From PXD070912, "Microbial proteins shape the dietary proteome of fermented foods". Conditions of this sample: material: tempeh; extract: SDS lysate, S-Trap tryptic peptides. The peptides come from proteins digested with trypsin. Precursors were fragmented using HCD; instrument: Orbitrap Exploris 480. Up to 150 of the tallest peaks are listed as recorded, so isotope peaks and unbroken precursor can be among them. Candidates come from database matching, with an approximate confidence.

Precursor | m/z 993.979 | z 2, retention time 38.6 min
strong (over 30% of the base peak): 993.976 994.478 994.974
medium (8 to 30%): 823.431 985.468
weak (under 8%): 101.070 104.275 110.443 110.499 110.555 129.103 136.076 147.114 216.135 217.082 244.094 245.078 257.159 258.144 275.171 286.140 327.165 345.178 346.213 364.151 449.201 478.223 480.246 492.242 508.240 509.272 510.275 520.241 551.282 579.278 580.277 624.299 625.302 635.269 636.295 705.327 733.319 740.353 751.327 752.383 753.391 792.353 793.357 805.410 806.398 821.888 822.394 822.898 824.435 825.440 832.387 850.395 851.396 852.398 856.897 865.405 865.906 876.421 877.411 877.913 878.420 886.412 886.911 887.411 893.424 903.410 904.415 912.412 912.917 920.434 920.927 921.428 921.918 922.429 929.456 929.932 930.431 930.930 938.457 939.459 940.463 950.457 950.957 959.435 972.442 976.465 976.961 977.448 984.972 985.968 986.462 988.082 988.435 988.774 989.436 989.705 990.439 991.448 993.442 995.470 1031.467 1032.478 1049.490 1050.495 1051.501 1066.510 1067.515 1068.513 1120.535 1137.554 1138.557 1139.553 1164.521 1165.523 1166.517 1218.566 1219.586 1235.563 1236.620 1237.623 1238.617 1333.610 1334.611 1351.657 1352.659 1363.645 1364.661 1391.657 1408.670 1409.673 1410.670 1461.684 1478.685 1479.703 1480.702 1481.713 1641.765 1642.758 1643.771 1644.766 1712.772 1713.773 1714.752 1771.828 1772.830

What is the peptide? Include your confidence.
1) SKEYAGDVAQN(deam)AKDYAQK - 0.99

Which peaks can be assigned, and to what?
p^2+ 13C 994.478 | p^2+ 993.976 | p^2+ 13C2 994.974 | y(7) 823.431 | p-NH3^2+ 985.468 | y(8) 938.457 | b(11) 1164.521 | p-NH3^2+ 13C 985.968 | p^2+ 13C3 995.470 | y(10) 1137.554 | b(9) 921.428 | b(10) 1049.490 | b(7) 751.327 | y(13) 1408.670 | y(14) 1479.703 | p-H2O^2+ 984.972 | y(4) 509.272 | b(8) 850.395 | y(1)-H2O 129.103 | y(7) 13C 824.435 | y(13) 13C 1409.673 | b(11) 13C 1165.523 | y(11) 1236.620 | y(10) 13C 1138.557 | b(5) 579.278 | y(14) 13C 1480.702 | y(8) 13C 939.459 | y(16)^2+ 886.412 | y(15)^2+ 13C 822.394 | y(16)^2+ 13C 886.911 | b(3) 345.178 | b(2) 216.135 | b(10) 13C 1050.495 | y(15)^2+ 821.888 | y(15) 1642.758 | y(5) 624.299 | b(14) 1478.685 | y(11) 13C 1237.623 | b(4) 508.240 | b(17)^2+ 920.927 | y(3) 346.213 | y(6) 752.383 | y(2) 275.171 | p-NH3^2+ 13C2 986.462 | y(9) 1066.510 | y(15) 13C 1643.771 | b(8) 13C 851.396 | b(9) 13C 922.429 | b(12) 1235.563 | y(9) 13C 1067.515 | b(16) 1712.772 | y(2)-NH3 258.144 | y(12) 1351.657 | b(16) 13C 1713.773 | y(16)^2+ 13C2 887.411 | y(4) 13C 510.275 | b(13) 1363.645 | b(3)-H2O 327.165 | y(13) 13C2 1410.670 | y(14) 13C2 1481.713 | y(5) 13C 625.302 | y(2)-H2O 257.159 | y(8)-H2O 920.434 | b(6) 636.295 | y(12) 13C 1352.659 | y(1) 147.114 | y(8) 13C2 940.463 | y(15)^2+ 13C2 822.898 | y(7) 13C2 825.440 | y(16)-H2O^2+ 13C 877.913 | b(15) 1641.765 | b(8)-H2O 832.387 | a(4) 480.246 | a(5) 551.282 | b(5) 13C 580.277 | b(17)-NH3^2+ 13C 912.917 | y(14)-H2O 1461.684 | b(9)-H2O 903.410 | b(11) 13C2 1166.517 | y(16)-H2O^2+ 877.411 | y(14)^2+ 740.353 | b(10) 13C2 1051.501 | y(6) 13C 753.391 | y(10) 13C2 1139.553 | y(17)^2+ 950.457 | y(16) 1771.828 | b(10)-NH3 1032.478 | y(17)^2+ 13C 950.957 | y(16) 13C 1772.830 | y(15) 13C2 1644.766 | y(13)-NH3 1391.657 | y(11) 13C2 1238.617 | b(7)-H2O 733.319 | y(4)-NH3 492.242 | int DVA 286.140 | y(7)-H2O 805.410 | y(9) 13C2 1068.513 | b(17)-NH3^2+ 912.412 | int EYA 364.151 | b(10)-H2O 1031.467 | y(16)-H2O^2+ 13C2 878.420 | y(11)-NH3 1219.586 | int QN(deam) 244.094 | immonium Y 136.076 | b(16)^2+ 856.897 | b(9)-H2O 13C 904.415 | y(10)-NH3 1120.535 | y(7)-NH3 806.398 | immonium Q 101.070 | b(8) 13C2 852.398